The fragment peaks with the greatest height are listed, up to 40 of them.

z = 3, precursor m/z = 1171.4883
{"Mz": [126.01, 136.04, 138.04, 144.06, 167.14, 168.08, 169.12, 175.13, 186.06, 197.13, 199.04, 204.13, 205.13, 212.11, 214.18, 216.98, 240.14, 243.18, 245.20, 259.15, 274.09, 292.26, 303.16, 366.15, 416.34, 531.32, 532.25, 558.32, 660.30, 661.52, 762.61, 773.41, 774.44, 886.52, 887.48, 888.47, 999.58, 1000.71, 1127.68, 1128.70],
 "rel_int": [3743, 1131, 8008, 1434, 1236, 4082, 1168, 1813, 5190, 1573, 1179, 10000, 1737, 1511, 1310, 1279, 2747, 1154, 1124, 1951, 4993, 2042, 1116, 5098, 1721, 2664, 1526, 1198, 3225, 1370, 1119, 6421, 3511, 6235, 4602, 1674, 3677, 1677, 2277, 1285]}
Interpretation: no reliable match
Precursor neutral mass: 3511.443 Da

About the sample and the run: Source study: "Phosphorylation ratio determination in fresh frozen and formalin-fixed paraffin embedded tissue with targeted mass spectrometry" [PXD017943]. Sampled organism(s): Homo sapiens. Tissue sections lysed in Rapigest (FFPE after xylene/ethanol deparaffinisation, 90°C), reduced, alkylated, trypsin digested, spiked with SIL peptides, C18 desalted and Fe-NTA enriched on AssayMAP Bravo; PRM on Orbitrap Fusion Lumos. Experimental condition: material: fresh frozen brain tissue; clinical group: normal brain. MS instrument: Orbitrap Fusion Lumos. MS2 resolution: low (0.5 m/z tolerance).